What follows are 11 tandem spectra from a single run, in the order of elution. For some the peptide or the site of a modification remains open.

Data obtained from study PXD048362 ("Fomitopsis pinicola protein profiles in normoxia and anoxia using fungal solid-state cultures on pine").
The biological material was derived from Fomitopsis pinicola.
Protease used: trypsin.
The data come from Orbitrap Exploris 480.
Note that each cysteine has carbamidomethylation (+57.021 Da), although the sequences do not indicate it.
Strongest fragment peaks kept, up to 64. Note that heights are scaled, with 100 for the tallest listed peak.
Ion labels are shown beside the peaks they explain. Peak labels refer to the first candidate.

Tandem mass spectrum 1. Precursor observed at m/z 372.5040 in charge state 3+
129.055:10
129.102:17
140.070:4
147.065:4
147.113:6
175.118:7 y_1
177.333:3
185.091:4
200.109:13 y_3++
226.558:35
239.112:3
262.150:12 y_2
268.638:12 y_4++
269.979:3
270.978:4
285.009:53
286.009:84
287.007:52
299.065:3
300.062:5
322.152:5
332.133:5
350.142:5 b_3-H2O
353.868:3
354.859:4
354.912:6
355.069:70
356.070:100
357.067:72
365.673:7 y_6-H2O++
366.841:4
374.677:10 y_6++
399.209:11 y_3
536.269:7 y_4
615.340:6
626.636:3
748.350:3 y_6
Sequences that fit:
1. ETHPDHHSR (good)
Formula: C45H66N18O16; Intensity explained: 13%; Residues whose order the peaks leave open: E1-H3, P4-D5

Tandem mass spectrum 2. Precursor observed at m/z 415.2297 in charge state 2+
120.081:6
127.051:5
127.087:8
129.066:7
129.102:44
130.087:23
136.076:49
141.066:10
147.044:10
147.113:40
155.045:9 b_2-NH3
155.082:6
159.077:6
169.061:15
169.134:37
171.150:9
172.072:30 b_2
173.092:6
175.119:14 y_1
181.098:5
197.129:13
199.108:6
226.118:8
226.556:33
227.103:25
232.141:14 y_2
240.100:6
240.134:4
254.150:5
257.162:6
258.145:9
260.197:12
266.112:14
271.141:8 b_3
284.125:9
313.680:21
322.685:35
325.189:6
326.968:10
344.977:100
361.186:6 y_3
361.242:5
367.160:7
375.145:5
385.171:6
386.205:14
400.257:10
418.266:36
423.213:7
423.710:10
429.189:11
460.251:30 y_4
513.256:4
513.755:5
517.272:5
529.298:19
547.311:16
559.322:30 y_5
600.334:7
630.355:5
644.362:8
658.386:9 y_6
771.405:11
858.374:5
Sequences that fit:
1. GNVVVEGR (firm)
Formula: C34H60N12O12; Intensity explained: 16%; Residues whose order the peaks leave open: G1-N2
Likely interfering peptide: EGPEGTLK, 2+, precursor 415.72. Ions: 147.113 (y_1), 260.197 (y_2), 284.125 (b_3), 361.242 (y_3), 418.266 (y_4), 547.311 (y_5), 644.362 (y_6)

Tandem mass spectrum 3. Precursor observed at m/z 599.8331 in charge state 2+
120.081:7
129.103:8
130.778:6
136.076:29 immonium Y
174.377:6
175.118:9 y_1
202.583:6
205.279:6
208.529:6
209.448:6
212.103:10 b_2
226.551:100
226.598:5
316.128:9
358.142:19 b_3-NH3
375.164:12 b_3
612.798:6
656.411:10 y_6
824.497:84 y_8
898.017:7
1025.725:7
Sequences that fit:
1. NPYPAPITVAR (good)
Formula: C55H87N15O15; Intensity explained: 48%; Residues whose order the peaks leave open: N1-P2, P4-A5, P6-A10

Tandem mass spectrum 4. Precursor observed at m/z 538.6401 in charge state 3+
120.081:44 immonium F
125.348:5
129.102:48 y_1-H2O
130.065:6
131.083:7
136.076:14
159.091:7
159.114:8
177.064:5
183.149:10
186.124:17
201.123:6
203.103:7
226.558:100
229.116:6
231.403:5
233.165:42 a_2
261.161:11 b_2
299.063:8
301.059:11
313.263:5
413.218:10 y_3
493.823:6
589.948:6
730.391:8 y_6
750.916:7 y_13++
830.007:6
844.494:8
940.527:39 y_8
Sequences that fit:
1. LFVEGKPIAVFHEK (good)
Formula: C78H120N18O19; Intensity explained: 45%; From protein: Glyceraldehyde-3-phosphate dehydrogenase (FOMPIDRAFT_1024445, S8FB90); Residues: 66-79; Residues whose order the peaks leave open: V3-K6, P7-I8, A9-F11, H12-K14

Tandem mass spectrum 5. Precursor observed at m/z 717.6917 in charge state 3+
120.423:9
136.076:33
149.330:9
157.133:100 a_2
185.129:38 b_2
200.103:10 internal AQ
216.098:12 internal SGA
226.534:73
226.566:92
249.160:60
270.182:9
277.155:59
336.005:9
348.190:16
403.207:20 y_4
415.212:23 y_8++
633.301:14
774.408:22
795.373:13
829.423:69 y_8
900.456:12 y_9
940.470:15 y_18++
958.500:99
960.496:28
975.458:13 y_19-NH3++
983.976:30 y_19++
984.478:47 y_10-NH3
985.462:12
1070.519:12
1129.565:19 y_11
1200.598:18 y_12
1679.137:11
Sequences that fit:
1. ALSGAWLDHAQTAPTLDNGGR (good)
Formula: C92H143N29O31; Intensity explained: 42%; From protein: Glycoside hydrolase family 5 C-terminal domain-containing protein (FOMPIDRAFT_151051, S8FUX8); Residues: 604-624; Residues whose order the peaks leave open: A1-L2, G4-H9, Q11-T12, P14-D17, N18-R21

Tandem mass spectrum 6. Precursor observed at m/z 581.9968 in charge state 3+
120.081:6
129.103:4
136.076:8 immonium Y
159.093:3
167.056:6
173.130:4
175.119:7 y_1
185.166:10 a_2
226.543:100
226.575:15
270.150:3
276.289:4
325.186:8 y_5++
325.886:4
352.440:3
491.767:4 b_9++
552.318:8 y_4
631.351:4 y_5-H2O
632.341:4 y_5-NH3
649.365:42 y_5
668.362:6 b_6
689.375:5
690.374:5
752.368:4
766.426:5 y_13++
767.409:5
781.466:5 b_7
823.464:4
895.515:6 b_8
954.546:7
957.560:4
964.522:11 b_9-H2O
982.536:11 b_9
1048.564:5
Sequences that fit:
1. VLSRPDINSLPTIYR (firm)
Formula: C78H130N22O23; Intensity explained: 42%; From protein: Prohibitin (FOMPIDRAFT_1021463, S8G4B0); Residues: 122-136; Residues whose order the peaks leave open: V1-L2, S3-D6, T12-Y14

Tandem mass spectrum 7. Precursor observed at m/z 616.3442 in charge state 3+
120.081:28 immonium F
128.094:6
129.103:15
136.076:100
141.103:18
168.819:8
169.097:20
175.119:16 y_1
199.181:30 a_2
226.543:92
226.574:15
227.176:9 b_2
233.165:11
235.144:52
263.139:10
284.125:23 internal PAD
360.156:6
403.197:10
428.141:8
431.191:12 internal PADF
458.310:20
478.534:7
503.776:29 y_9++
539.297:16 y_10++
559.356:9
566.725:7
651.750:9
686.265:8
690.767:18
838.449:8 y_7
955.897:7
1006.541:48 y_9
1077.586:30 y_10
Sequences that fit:
1. LIPADFIAPATTHNPIR (tentative)
2. IIPADFIAPATTHNPIR (tentative)
The I/L forms fit the peaks equally well.

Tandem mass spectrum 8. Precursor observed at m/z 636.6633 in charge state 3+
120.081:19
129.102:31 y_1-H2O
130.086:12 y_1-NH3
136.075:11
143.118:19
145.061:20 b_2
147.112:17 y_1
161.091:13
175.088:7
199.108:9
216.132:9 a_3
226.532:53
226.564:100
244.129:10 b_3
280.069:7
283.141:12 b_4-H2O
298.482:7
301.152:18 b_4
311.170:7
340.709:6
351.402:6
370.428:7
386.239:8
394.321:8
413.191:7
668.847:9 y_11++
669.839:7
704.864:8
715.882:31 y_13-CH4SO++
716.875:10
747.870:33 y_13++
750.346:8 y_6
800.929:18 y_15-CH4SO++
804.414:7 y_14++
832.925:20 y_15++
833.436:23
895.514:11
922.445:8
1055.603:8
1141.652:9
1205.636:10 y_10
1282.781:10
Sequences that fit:
1. SGVGISAMSVLRPDLM[Oxidation]MK (tentative)
2. SGVGISAMSVLRPDLMM[Oxidation]K (tentative)
Too few site-determining ions to place the modification firmly.

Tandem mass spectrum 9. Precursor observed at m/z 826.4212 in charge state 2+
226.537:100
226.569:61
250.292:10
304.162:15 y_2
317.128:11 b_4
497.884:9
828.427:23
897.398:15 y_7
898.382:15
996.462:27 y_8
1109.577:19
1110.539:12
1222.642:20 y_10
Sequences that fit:
1. GAMGILLVYDVTDER (good)
Formula: C72H118N18O24S; Intensity explained: 26%; Residues whose order the peaks leave open: G1-G4, Y9-D13, E14-R15

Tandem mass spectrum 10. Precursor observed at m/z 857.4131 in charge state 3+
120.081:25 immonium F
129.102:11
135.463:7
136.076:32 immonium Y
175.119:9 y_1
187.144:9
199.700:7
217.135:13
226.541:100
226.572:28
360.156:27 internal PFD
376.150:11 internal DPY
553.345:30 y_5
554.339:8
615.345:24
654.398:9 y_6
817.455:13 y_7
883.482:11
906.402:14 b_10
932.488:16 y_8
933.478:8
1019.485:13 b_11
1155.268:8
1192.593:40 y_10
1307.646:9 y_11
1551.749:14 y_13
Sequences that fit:
1. SPTGSANYAGLPFDPYDYTPLPAR (good)
Formula: C118H168N28O37; Intensity explained: 53%; From protein: Actin-like ATPase domain-containing protein (FOMPIDRAFT_1134789, S8DL27); Residues: 247-270; Residues whose order the peaks leave open: S1-G10, P12-F13, P15-Y16, P20-A23

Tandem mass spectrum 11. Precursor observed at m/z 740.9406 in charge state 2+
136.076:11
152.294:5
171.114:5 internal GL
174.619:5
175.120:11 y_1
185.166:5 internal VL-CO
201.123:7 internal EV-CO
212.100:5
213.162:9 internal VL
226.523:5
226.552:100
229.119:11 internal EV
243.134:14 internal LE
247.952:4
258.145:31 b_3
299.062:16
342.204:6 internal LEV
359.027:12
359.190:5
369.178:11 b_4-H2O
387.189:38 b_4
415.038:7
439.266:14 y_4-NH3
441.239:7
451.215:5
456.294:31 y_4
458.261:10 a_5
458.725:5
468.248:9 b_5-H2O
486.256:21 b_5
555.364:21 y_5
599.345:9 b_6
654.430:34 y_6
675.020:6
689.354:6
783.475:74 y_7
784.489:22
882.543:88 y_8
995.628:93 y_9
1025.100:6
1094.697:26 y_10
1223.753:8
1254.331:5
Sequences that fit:
1. SGLEVLVEVVPALR (firm)
Formula: C67H117N17O20; Intensity explained: 70%; From protein: L-lactate dehydrogenase (cytochrome) (FOMPIDRAFT_1023784, S8EAU3); Residues: 370-383; Residues whose order the peaks leave open: S1-L3, P11-L13